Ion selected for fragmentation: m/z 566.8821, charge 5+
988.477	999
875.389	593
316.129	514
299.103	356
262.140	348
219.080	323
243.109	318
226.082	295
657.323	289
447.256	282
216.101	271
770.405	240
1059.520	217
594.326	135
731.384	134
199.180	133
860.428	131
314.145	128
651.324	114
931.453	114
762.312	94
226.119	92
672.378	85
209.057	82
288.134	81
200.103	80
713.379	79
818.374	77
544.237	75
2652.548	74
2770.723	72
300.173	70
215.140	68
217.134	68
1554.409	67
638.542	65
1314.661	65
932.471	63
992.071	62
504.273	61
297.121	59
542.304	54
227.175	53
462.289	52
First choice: SMGGK(cam)EDLIWELLNQAQEHFGKDK
Est. probability: 15%
Alternatives: SMGGKE(cam)DLIWELLNQAQEHFGKDK (confidence 10%); SMGGKED(cam)LIWELLNQAQEHFGKDK (confidence 10%); another sequence or form (confidence 65%)
Localization is not certain.
Annotation, taking the likeliest candidate:
m/z 199.180: internal LI-28
m/z 200.103: internal QA
m/z 219.080: b2
m/z 227.175: internal LI
m/z 243.109: internal NQ
m/z 262.140: y2
m/z 288.134: internal WE-28
m/z 300.173: internal IW
m/z 314.145: internal NQA
m/z 316.129: internal WE
m/z 447.256: y4
m/z 594.326: y5
m/z 713.379: y6-18
m/z 731.384: y6
m/z 762.312: b7
m/z 860.428: y7
m/z 875.389: b8
m/z 988.477: b9
m/z 1059.520: y9

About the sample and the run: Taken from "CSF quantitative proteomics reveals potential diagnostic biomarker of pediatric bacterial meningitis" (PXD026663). Sampled organism(s): Homo sapiens. Recorded for this sample: material: cerebrospinal fluid. Digestion of the proteins employed trypsin. MS instrument: Q Exactive. Fragment peaks have been charge-reduced to 1+ wherever their charge could be determined.